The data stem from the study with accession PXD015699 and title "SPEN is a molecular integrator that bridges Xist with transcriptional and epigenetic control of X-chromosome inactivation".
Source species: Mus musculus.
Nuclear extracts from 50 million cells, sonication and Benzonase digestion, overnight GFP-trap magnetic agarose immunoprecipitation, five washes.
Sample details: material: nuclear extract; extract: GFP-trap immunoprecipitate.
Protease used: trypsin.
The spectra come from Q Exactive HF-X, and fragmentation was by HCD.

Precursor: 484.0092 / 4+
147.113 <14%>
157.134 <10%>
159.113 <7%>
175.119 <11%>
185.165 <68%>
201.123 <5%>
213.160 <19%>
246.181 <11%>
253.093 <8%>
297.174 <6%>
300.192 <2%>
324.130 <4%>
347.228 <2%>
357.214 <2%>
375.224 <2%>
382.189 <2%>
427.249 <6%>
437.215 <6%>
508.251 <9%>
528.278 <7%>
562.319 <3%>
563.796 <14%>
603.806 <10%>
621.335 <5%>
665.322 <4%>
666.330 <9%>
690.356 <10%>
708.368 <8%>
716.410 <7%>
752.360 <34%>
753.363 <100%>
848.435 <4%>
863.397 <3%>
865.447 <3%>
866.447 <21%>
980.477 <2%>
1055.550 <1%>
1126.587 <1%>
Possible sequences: {"ALDHAISVASDHNVKEVK": 0.99}
Mods: none
Molecular formula: C83H137N25O28
Calculated monoisotopic mass: 1932.0065 Da
Error: +0.6 ppm
Backbone bonds with an ion: 10 of 17
Source protein: PAX3- and PAX7-binding protein 1 (Paxbp1, P58501)
Species: Mus musculus
Neutral mass: 1932.008 Da
Order not shown by the fragments: A1-H4, S10-D11, H12-K15
Assigned peaks: 147.113 y1, 157.134 a2, 246.181 y2, 324.130 DHA internal, 357.214 y3-H2O, 375.224 y3, 427.249 y7²⁺, 437.215 b4, 508.251 b5, 528.278 y9²⁺, 563.796 y10²⁺, 621.335 b6, 690.356 b7-H2O, 708.368 b7, 1055.550 y9, 1126.587 y10
Probable second peptide in the scan: VLSCQSSLK [z=2] - 213.160 b2, 300.192 b3, 347.228 y3, 562.319 y5, 752.360 y7, 865.447 y8